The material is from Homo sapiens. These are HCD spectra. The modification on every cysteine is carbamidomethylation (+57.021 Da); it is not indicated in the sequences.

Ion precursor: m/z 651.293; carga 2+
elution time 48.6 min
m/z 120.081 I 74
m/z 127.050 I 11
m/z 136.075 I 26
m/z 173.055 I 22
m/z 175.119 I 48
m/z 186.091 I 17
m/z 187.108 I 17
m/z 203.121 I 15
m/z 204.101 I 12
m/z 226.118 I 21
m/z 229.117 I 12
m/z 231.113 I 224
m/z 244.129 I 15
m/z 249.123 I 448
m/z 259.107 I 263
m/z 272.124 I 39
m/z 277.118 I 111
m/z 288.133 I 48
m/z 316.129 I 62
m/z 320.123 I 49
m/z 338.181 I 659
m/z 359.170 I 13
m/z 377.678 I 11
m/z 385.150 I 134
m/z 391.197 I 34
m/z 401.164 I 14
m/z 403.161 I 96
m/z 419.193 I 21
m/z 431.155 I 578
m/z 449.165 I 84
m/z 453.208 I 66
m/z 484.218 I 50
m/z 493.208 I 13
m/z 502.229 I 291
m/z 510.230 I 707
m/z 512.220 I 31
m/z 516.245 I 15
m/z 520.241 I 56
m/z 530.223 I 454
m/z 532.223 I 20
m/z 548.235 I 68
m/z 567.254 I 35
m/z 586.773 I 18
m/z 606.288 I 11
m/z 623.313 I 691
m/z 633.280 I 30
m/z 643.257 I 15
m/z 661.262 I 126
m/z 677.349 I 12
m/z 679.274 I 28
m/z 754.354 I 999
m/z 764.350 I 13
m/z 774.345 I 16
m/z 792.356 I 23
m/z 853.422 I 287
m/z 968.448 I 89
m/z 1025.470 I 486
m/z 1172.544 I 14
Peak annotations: y1 175.119 | y2 338.181 | y3 453.208 | y4 510.230 | y5 623.313 | y6 754.354 | y6(2+) 377.678 | y7 853.422 | y8 968.448 | y9 1025.470 | y10 1172.544 | y10(2+) 586.773 | b2 277.118 | b4 449.165 | b5 548.235 | b6 679.274 | b7 792.356 | y4-NH3 493.208 | y5-NH3 606.288 | b2-H2O 259.107 | b3-H2O 316.129 | b4-H2O 431.155 | b5-H2O 530.223 | b6-H2O 661.262 | b7-H2O 774.345 | a2 249.123 | a5 520.241 | internal-GD 173.055 | internal-GDV 272.124 | internal-FGD 320.123 | internal-GDVM 403.161 | internal-FGDV 419.193 | F immonium 120.081 | Y immonium 136.075
Call: EFGDVMLGDYR
Probability correct: 99%
Formula: C57H84N14O19S
Monoisotopic mass: 1300.5758 Da
Explained intensity: 86%
Species: Homo sapiens